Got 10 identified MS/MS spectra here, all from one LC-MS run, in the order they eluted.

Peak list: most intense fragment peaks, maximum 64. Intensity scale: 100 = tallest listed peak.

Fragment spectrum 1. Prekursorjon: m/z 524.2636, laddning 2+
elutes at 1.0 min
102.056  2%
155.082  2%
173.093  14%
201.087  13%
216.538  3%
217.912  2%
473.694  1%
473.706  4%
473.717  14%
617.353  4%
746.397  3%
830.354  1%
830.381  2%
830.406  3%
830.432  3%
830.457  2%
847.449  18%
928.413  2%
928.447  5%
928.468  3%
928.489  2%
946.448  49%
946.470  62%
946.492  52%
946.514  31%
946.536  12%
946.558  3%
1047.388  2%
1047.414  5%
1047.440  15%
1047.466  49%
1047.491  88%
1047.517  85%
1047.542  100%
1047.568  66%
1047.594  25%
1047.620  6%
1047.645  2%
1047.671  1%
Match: AETERNART, 90%
Peak annotations:
102.056 → y1-H2O
173.093 → a2
201.087 → b2
617.353 → y5
746.397 → y6
847.449 → y7
928.468 → b8

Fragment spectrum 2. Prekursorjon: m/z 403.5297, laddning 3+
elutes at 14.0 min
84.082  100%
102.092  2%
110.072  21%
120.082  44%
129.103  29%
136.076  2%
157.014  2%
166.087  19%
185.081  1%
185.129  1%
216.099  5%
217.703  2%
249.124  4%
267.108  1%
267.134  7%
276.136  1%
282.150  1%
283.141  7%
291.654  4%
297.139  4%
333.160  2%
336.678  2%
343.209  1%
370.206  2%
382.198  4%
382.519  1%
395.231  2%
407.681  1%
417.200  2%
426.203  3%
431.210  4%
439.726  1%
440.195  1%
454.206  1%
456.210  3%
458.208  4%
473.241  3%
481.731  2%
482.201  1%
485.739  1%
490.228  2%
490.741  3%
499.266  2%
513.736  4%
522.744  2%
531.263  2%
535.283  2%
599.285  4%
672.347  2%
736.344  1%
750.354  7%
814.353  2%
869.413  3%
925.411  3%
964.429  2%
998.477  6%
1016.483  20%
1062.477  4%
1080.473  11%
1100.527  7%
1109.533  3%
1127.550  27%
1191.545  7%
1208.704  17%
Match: KTNEHGM[Oxidation]KTF, 99%
Peak annotations:
84.082 → imm K-NH3
110.072 → imm H
120.082 → imm F
166.087 → y1
249.124 → y2-H2O
267.134 → y2
297.139 → b5-NH3++
333.160 → int(GM[Oxidation]K)
382.198 → p-CH4SO+++
395.231 → y3
407.681 → b7++
456.210 → b4-NH3
473.241 → b4
482.201 → int(TNEH)
490.228 → y8++
513.736 → b9-NH3++
599.285 → y5
672.347 → y6-CH4SO
736.344 → y6
750.354 → b7-CH4SO
814.353 → b7
925.411 → b8-NH3
1016.483 → y9-CH4SO
1062.477 → y9-H2O
1080.473 → y9

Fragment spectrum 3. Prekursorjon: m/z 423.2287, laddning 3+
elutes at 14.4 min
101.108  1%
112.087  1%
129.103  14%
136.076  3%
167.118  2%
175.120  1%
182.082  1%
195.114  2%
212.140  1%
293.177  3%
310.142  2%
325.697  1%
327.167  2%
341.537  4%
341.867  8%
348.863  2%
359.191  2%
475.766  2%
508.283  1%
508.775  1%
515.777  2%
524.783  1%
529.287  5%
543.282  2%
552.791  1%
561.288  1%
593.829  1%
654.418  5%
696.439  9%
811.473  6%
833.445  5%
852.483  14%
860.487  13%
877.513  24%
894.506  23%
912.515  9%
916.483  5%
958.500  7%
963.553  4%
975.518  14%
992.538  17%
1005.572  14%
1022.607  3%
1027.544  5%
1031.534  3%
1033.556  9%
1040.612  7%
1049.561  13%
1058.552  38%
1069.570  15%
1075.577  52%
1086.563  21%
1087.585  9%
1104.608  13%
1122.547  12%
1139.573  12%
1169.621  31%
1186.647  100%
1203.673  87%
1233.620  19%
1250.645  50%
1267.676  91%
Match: KM[Oxidation]DINRRRY, 90%
Peak annotations:
101.108 → a1
112.087 → imm R-NH3
136.076 → imm Y
182.082 → y1
212.140 → b2-CH4SO
293.177 → y6+++
325.697 → y4++
327.167 → b3-CH4SO
561.288 → y8-H2O++
860.487 → y6-NH3
877.513 → y6
975.518 → y7-NH3
992.538 → y7
1069.570 → b8-NH3
1075.577 → y8-CH4SO
1122.547 → y8-NH3
1139.573 → y8
1267.676 → p

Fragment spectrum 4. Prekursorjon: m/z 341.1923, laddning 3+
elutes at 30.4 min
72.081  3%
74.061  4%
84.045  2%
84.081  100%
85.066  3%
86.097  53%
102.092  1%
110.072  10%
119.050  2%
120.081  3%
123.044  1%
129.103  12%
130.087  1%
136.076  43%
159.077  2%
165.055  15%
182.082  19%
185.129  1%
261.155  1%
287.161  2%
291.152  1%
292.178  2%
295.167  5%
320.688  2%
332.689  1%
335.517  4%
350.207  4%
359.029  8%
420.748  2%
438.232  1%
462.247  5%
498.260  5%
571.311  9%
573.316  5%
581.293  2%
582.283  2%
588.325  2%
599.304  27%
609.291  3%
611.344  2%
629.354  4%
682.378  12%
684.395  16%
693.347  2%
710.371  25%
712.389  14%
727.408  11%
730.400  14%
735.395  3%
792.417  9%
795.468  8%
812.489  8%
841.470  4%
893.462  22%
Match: KTGFRHLY, 99%
Peak annotations:
74.061 → imm T
84.081 → imm K-NH3
86.097 → imm L/I
110.072 → imm H
120.081 → imm F
136.076 → imm Y
159.077 → int(TG)
182.082 → y1
287.161 → b5-NH3++
295.167 → y2
335.517 → p-NH3+++
420.748 → b7++
438.232 → y7-H2O++
462.247 → int(TGFR)
498.260 → int(GFRH)
573.316 → b5-NH3
588.325 → y4
710.371 → b6-NH3
727.408 → b6
735.395 → y5
792.417 → y6
893.462 → y7

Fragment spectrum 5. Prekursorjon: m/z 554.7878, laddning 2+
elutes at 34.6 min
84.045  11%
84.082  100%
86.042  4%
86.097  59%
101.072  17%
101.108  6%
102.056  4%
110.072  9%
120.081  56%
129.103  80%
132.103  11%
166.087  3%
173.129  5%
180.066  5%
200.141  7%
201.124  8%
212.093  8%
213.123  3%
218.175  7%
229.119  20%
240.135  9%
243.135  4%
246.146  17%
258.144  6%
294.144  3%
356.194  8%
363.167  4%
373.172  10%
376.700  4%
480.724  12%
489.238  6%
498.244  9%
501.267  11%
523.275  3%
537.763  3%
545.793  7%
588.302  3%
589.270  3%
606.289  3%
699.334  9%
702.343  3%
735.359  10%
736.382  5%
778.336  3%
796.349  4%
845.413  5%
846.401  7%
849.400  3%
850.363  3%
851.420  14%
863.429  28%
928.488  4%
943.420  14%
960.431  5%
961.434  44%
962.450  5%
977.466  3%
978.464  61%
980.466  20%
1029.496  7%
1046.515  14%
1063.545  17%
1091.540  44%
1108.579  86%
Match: KEDKSFQNI, 99%
Peak annotations:
84.045 → imm E-H2O
84.082 → imm K-NH3
86.097 → imm L/I
101.072 → imm Q
101.108 → a1
102.056 → imm E
120.081 → imm F
132.103 → y1
229.119 → y2-NH3
240.135 → b2-H2O
246.146 → y2
258.144 → b2
356.194 → y3-H2O
363.167 → int(SFQ)
373.172 → b3
480.724 → b8-NH3++
489.238 → b8++
501.267 → b4
588.302 → b5
735.359 → b6
845.413 → b7-H2O
846.401 → b7-NH3
851.420 → y7
863.429 → b7
960.431 → b8-NH3
962.450 → y8-H2O
977.466 → b8
980.466 → y8

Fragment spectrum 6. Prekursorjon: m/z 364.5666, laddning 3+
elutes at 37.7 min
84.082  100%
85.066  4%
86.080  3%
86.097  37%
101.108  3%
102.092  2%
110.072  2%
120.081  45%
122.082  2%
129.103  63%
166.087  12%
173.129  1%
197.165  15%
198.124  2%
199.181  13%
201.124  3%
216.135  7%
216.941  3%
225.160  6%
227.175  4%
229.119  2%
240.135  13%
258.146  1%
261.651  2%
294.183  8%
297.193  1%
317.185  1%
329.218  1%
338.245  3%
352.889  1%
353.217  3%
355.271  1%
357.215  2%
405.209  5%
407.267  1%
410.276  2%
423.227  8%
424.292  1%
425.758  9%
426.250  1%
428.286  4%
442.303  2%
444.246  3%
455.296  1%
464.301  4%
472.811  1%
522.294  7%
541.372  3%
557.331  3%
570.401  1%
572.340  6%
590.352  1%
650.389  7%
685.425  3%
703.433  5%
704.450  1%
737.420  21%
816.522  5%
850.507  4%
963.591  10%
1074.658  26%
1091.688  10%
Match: KILSKVEKF, 99%
Peak annotations:
84.082 → imm K-NH3
86.097 → imm L/I
101.108 → a1
120.081 → imm F
166.087 → y1
225.160 → b2-NH3
261.651 → y4++
294.183 → y2
317.185 → y5-NH3++
329.218 → int(LSK)
338.245 → b3-NH3
355.271 → b3
357.215 → int(KVE)
423.227 → y3
424.292 → b4-H2O
425.758 → y7++
428.286 → int(LSKV)
442.303 → b4
444.246 → int(SKVE)
455.296 → b8-NH3++
522.294 → y4
570.401 → b5
650.389 → y5
737.420 → y6
850.507 → y7
963.591 → y8
1091.688 → p

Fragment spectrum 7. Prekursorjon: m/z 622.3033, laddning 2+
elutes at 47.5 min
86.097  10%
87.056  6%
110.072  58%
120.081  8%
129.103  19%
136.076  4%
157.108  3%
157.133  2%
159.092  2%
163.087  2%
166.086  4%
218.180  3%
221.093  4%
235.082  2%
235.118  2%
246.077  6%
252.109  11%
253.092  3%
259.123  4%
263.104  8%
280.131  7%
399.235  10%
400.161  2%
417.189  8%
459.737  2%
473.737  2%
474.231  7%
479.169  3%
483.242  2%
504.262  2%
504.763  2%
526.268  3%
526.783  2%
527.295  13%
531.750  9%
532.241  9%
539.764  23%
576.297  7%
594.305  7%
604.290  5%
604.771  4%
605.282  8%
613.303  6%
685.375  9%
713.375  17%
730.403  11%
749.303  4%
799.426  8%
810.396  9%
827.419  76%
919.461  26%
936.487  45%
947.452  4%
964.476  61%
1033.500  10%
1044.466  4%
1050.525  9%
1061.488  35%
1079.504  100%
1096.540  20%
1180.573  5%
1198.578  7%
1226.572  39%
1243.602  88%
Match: RIEQWNHNF, 99%
Peak annotations:
86.097 → imm L/I
87.056 → imm N
110.072 → imm H
120.081 → imm F
159.092 → imm W
166.086 → y1
252.109 → int(NH)
263.104 → y2-NH3
280.131 → y2
399.235 → b3
400.161 → y3-NH3
417.189 → y3
473.737 → b7-H2O++
474.231 → b7-NH3++
527.295 → b4
539.764 → b8++
613.303 → p-H2O++
685.375 → a5
713.375 → b5
799.426 → a6
810.396 → b6-NH3
827.419 → b6
936.487 → a7
947.452 → b7-NH3
964.476 → b7
1061.488 → b8-NH3
1243.602 → p

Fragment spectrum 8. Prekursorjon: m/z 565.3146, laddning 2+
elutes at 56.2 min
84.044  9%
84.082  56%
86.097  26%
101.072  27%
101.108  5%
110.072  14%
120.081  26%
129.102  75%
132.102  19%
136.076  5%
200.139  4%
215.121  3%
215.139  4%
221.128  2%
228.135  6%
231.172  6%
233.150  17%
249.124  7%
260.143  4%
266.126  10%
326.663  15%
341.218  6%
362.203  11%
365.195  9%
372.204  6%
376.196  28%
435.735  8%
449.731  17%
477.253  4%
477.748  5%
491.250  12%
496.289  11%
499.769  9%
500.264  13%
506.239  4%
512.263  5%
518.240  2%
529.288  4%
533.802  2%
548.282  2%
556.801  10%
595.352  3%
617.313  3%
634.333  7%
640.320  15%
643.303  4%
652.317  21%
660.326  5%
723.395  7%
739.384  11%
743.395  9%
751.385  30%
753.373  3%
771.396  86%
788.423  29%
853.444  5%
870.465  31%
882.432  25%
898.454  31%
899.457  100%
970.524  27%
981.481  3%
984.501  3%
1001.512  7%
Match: KMFQVHQVL, 99%
Peak annotations:
84.044 → imm Q-NH3
84.082 → imm K-NH3
86.097 → imm L/I
101.072 → imm Q
101.108 → a1
110.072 → imm H
120.081 → imm F
132.102 → y1
231.172 → y2
260.143 → b2
341.218 → y3-H2O
365.195 → int(QVH)
491.250 → b8-NH3++
496.289 → y4
499.769 → b8++
512.263 → int(FQVH)
518.240 → b4-NH3
556.801 → p-NH3++
595.352 → y5
617.313 → b5-NH3
634.333 → b5
753.373 → b6-H2O
771.396 → b6
853.444 → y7-NH3
882.432 → b7-NH3
899.457 → b7
981.481 → b8-NH3
984.501 → y8-NH3
1001.512 → y8

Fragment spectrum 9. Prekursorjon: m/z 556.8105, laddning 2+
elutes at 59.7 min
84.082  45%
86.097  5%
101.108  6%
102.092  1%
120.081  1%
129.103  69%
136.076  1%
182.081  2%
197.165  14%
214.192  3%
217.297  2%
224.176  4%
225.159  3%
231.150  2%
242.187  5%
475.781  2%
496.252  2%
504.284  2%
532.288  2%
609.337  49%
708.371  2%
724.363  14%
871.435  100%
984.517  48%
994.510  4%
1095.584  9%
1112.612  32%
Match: KIFDLRGTY, 99%
Peak annotations:
84.082 → imm K-NH3
86.097 → imm L/I
101.108 → a1
120.081 → imm F
136.076 → imm Y
182.081 → y1
214.192 → a2
224.176 → b2-H2O
225.159 → b2-NH3
242.187 → b2
496.252 → y4
504.284 → b4
532.288 → int(FDLR)
609.337 → y5
724.363 → y6
871.435 → y7
984.517 → y8
1112.612 → p

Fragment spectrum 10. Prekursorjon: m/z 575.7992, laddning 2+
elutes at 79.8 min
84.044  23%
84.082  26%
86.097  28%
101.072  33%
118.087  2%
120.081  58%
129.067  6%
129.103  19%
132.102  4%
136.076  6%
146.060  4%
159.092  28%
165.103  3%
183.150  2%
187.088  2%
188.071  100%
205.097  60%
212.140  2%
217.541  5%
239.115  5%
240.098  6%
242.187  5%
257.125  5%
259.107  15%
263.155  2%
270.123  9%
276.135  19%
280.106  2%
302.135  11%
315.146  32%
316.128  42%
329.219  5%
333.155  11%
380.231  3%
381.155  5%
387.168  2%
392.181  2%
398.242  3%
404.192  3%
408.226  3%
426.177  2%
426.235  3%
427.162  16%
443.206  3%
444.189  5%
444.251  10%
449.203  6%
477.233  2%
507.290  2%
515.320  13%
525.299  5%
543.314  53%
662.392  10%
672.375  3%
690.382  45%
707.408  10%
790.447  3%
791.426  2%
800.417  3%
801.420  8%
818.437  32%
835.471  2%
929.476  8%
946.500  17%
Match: KLSDVFQQW, 99%
Peak annotations:
84.044 → imm Q-NH3
84.082 → imm K-NH3
86.097 → imm L/I
101.072 → imm Q
120.081 → imm F
159.092 → imm W
187.088 → y1-H2O
205.097 → y1
242.187 → b2
257.125 → int(QQ)
263.155 → b5-H2O++
276.135 → int(FQ)
302.135 → int(SDV)
315.146 → y2-H2O
316.128 → y2-NH3
329.219 → b3
333.155 → y2
404.192 → int(FQQ)
426.235 → b4-H2O
443.206 → y3-H2O
444.189 → y3-NH3
449.203 → int(SDVF)
515.320 → a5
525.299 → b5-H2O
543.314 → b5
662.392 → a6
672.375 → b6-H2O
690.382 → b6
790.447 → a7
801.420 → b7-NH3
818.437 → b7
929.476 → b8-NH3
946.500 → b8

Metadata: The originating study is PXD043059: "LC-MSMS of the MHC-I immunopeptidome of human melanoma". Organism of origin: Homo sapiens. Experimental condition: extract: MHC class I immunoprecipitated peptides. Undigested sample; no protease applied. The mass spectrometer used for acquisition was orbitrap.